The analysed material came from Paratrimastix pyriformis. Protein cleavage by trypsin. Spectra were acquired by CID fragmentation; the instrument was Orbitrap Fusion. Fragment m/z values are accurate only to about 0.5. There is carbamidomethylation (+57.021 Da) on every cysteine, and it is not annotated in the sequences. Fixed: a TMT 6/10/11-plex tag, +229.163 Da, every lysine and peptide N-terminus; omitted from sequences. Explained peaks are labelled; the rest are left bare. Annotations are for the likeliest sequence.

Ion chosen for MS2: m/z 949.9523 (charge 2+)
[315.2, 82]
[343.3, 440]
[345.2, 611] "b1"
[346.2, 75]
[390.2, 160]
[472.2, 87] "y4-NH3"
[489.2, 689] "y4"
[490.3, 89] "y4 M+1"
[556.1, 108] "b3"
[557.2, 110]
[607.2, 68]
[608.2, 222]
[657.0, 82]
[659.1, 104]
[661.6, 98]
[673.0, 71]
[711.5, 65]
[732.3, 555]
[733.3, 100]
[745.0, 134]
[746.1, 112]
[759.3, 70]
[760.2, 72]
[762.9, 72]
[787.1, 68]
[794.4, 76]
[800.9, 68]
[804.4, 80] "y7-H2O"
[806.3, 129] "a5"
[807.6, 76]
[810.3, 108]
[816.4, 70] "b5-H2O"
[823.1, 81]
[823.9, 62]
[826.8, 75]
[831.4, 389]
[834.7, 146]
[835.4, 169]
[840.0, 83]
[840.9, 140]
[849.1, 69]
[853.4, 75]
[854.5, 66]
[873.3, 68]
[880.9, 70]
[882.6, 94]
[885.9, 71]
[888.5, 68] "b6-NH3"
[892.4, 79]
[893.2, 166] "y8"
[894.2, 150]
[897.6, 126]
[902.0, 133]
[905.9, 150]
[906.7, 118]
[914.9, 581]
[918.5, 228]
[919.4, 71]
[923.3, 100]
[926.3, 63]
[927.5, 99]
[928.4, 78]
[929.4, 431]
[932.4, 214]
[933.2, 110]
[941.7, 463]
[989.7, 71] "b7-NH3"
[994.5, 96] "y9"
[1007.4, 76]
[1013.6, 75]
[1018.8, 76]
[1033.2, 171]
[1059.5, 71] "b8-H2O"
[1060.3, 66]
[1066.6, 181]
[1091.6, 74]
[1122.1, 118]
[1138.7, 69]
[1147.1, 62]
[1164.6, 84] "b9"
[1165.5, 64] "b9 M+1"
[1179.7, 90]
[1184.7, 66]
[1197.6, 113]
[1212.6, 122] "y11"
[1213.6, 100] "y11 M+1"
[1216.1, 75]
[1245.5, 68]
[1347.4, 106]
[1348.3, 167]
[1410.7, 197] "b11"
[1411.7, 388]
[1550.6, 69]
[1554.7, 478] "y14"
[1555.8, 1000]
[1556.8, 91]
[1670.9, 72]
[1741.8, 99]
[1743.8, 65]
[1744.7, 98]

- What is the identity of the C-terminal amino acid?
  Arginine [R].

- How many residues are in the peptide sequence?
  A total of 15 residues.

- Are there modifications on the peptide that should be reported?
  No, nothing to report.

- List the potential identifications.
  DPNMFATASMDNSIR
Chance of being right: 99%

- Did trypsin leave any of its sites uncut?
  The peptide contains none.

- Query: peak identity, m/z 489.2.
  The signal at m/z 489.2 corresponds to y4, namely the last 4 residues (NSIR), charge 1+.

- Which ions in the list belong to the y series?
  y4, y8, y9, y11 and y14.